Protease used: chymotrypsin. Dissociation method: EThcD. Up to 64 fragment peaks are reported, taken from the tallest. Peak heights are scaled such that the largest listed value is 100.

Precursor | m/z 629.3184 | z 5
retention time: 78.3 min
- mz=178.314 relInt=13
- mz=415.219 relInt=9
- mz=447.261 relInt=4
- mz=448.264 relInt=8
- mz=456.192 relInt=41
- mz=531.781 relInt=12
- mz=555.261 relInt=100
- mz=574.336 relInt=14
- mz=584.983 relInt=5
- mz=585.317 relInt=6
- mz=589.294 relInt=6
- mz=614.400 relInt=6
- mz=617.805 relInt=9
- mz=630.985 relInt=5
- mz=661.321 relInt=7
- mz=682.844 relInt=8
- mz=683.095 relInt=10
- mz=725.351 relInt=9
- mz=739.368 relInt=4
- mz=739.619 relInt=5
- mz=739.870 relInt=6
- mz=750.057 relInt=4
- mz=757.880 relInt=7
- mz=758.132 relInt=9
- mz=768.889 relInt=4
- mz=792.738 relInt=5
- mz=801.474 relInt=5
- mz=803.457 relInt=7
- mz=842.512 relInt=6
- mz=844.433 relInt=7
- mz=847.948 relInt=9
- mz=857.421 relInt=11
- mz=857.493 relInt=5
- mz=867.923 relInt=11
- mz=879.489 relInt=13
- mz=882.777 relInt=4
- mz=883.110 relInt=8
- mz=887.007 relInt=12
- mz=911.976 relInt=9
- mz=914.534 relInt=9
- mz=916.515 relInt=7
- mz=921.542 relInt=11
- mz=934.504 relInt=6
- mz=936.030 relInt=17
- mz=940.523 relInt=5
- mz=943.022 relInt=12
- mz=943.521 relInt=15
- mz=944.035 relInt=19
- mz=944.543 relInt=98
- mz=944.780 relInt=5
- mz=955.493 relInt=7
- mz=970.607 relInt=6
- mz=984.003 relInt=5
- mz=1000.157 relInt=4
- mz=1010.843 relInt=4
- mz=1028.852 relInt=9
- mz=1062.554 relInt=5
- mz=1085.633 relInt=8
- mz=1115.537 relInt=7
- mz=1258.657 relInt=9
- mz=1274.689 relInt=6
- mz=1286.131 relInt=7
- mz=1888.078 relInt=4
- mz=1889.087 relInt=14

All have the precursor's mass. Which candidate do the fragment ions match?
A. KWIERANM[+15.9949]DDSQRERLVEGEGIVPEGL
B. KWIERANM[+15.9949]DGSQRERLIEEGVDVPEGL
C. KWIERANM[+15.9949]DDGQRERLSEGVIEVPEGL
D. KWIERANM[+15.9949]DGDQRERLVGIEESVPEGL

Chosen: B (KWIERANM[+15.9949]DGSQRERLIEEGVDVPEGL).

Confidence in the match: 99%
Fragment assignments:
| m/z | ion |
|---|---|
| 415.219 | y4+ |
| 847.948 | z15++ |
| 911.976 | z16++ +Q |
| 955.493 | z17++ +S |
| 984.003 | z18++ +G |
| 857.421 | z23+++ |
| 1000.157 | z26+++ +WIE |
| 574.336 | c4+ |
| 801.474 | c6+ +RA |
| 1062.554 | c8+ +NM[+15.9949] |
| 531.781 | c8++ |
| 589.294 | c9++ +D |
| 617.805 | c10++ +G |
| 661.321 | c11++ +S |
| 725.351 | c12++ +Q |
| 867.923 | c14++ +RE |
| 630.985 | c15+++ +R |
| 844.433 | c21+++ |
| 882.777 | c22+++ +D |
| 585.317 | int WIER |
| 883.110 | c22+++ isotope |